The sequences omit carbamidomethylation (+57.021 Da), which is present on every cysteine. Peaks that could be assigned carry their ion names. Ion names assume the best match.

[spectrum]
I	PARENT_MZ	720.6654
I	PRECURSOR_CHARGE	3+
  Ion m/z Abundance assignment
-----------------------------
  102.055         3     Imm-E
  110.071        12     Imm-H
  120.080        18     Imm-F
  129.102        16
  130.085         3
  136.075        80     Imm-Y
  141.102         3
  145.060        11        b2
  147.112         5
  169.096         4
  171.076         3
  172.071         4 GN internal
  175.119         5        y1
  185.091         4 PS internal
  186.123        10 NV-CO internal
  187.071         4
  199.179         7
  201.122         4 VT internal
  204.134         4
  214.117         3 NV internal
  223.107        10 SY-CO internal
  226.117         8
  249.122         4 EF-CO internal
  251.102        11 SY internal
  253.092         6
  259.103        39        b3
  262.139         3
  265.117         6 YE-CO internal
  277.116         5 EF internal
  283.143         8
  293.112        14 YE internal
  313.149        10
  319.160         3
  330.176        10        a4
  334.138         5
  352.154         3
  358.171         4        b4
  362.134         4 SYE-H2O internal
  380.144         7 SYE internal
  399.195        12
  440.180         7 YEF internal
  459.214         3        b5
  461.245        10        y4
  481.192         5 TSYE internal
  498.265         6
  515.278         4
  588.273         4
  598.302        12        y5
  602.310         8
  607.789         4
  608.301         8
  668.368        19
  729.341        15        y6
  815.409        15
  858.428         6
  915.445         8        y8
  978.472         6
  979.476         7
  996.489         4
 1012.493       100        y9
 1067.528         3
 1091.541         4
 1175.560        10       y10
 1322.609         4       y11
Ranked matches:
* SGNVTSYEFYPSVMHSQAR	99%
Mods: none
Chemical formula: C94H138N26O31S
Monoisotopic mass: 2158.9742 Da
Cleavages seen: 12 of 18
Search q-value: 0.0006
Neutral mass: 2158.974 Da
Residues whose order the peaks leave open: S1-G2, S6-E8, S12-V13, S16-A18

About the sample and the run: The digesting enzyme was trypsin. Spectra from Q Exactive. Where isotope peaks gave a fragment's charge, it was converted to its singly charged m/z.